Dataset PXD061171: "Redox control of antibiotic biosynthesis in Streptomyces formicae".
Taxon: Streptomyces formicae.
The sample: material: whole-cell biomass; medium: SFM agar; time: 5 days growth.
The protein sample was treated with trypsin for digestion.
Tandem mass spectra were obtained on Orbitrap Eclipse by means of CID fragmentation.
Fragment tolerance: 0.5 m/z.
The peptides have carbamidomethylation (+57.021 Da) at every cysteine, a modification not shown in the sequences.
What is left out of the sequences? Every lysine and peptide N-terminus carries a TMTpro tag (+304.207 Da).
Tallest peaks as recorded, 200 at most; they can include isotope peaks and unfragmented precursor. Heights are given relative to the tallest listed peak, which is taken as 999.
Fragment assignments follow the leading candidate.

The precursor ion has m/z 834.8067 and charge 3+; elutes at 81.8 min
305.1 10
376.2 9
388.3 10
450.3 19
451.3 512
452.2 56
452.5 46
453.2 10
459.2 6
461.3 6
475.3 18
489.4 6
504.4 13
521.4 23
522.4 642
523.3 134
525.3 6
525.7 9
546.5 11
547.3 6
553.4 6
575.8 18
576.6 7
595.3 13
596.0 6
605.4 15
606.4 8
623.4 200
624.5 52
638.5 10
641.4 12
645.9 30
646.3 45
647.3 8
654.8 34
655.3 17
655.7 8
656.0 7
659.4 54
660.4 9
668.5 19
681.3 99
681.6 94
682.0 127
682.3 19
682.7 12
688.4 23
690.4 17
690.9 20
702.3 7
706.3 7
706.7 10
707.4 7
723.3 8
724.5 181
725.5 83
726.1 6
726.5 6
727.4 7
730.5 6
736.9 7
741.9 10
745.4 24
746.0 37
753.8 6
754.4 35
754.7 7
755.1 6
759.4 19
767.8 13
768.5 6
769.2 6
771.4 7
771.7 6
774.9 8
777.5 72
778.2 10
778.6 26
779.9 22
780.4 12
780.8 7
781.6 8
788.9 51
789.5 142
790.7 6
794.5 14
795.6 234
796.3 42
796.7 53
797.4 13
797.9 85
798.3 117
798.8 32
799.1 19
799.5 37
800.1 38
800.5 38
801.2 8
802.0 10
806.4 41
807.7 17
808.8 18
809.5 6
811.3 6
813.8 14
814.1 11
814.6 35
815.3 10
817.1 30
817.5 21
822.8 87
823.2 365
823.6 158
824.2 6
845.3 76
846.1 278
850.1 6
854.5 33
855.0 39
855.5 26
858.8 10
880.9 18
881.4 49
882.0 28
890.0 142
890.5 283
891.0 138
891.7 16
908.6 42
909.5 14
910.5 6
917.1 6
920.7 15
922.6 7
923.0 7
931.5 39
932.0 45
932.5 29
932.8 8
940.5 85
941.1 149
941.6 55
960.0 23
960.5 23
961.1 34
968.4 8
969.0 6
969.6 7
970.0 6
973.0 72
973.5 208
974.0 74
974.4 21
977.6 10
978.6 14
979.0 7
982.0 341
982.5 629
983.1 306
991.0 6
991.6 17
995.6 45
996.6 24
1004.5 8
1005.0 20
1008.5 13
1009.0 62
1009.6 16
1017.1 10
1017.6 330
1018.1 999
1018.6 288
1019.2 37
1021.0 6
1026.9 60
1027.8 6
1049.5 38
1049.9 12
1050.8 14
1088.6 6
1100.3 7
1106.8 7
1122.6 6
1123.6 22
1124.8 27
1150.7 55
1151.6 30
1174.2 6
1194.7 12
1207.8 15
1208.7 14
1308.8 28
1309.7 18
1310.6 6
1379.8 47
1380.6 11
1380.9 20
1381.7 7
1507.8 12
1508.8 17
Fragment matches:
y1 451.3
y2 522.4
y3 623.4
y4 724.5
y5 795.6
y6 908.6
y7 995.6
b4 659.4
b7 1049.5
b8 1150.7
b10 1308.8
b10(2+) 654.8
b11 1379.8
b12(2+) 754.4
b13(2+) 798.3
b14(2+) 854.5
b15(2+) 890.0
b16(2+) 940.5
y5-H2O 777.5
b11-H2O(2+) 681.6
b17-H2O(2+) 982.5
b18-H2O(2+) 1017.6
y1 iso1 452.2
y2 iso1 523.3
y3 iso1 624.5
b4 iso1 660.4
y4 iso1 725.5
y6 iso1 909.5
y7 iso1 996.6
b8 iso1 1151.6
b10 iso1 1309.7
b11 iso1 1380.6
Candidate peptides:
- AVALFNETGTAQSIATTAK, probability 0.99
Formula: C98[13C]14H186N24[15N]4O35
Monoisotopic mass: 2501.3986 Da
Precursor mass error: -0.2 ppm
Backbone bonds with an ion: 12 of 18
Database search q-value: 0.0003
Taxon: Streptomyces formicae